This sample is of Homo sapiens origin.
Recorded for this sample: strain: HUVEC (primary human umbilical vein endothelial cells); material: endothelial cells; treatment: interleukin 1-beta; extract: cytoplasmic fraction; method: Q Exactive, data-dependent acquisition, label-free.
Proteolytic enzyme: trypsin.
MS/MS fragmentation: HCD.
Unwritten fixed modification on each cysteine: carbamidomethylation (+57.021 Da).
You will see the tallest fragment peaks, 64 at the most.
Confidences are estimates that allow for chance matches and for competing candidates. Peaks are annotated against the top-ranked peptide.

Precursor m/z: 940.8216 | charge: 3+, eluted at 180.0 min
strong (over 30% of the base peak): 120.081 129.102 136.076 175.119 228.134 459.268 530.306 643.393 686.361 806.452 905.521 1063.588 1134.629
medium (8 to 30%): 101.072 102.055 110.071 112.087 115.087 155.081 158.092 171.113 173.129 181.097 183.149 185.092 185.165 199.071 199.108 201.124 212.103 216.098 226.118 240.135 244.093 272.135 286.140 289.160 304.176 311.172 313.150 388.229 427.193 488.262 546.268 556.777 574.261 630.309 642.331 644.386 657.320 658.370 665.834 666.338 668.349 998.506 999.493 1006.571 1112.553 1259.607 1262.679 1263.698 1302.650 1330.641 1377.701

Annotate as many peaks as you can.
y1+ +R: 175.119
y2+ +N: 289.160
y3+ +V: 388.229
y4+ +A: 459.268
y5+ +A: 530.306
y6+ +L: 643.393
y7+ +Y: 806.452
y8+ +V: 905.521
y9+ +T: 1006.571
y10+ +G: 1063.588
y11+ +A: 1134.629
y13+ +GA: 1262.679
y14+ +D: 1377.701
b2+ +RF: 304.176
b4+ +PS: 488.262
b6+ +PT: 686.361
b9+ +PTN: 998.506
b10+ +N: 1112.553
b10++: 556.777
b11+ +F: 1259.607
b11++: 630.309
b12+ +A: 1330.641
b12++: 665.834
y1-NH3+: 158.092
y2-NH3+: 272.135
b6-H2O+: 668.349
b12-NH3++: 657.320
b20-NH3++: 999.493
a6+: 658.370
a12+: 1302.650
int(AV): 171.113
int(TV-CO): 173.129
int(PT-H2O): 181.097
int(PS): 185.092
int(PT): 199.108
int(TV): 201.124
int(TN): 216.098
int(DGA): 244.093
int(SPT): 286.140
int(PTN): 313.150
int(PTNN): 427.193
int(PTNNF): 574.261
immonium R-NH3: 112.087
immonium F: 120.081
immonium Y: 136.076
b12++ isotope: 666.338

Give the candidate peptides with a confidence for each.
{"RFPSPTPTNNFALDGAAGTVYLAAVNR": "very strong, 99%"}

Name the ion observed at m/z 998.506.
The ion observed at m/z 998.506 is b9+. It represents the first 9 residues (RFPSPTPTN), charge 1+.